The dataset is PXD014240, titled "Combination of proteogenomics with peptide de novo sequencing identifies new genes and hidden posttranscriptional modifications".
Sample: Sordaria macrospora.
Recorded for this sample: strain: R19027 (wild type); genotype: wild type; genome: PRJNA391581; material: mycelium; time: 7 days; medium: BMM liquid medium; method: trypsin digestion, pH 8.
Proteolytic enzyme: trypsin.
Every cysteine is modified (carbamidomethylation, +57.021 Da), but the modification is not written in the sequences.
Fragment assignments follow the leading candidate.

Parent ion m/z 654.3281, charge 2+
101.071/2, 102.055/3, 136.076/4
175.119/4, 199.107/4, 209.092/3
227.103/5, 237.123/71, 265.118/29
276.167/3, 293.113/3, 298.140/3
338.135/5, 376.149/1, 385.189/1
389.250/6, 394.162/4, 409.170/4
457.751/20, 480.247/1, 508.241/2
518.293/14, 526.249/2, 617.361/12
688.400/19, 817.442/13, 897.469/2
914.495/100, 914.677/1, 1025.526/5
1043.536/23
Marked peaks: 102.055 = imm E; 136.076 = imm Y; 175.119 = y1; 199.107 = int. EP-CO; 209.092 = int. EP-H2O; 227.103 = int. EP; 237.123 = a2; 265.118 = b2; 276.167 = y2; 293.113 = int. YE; 298.140 = int. PEA; 376.149 = b3-H2O; 389.250 = y3; 394.162 = b3; 457.751 = y8^2+; 518.293 = y4; 526.249 = int. PEAVE; 617.361 = y5; 688.400 = y6; 817.442 = y7; 897.469 = y8-NH3; 914.495 = y8; 1025.526 = y9-H2O; 1043.536 = y9
ID: TYEPEAVEITR, 99%
Mods: none | Chemical formula: C57H90N14O21 | Calculated mass: 1306.6405 Da | Matched intensity: 95% | Backbone bonds with an ion: 9 of 10 | Protein match: Zn(2)-C6 fungal-type domain-containing protein (SMACR_02020, A0A8S8ZYH2) | Precursor neutral mass: 1306.642 Da | Stretches of unproven order: T1-Y2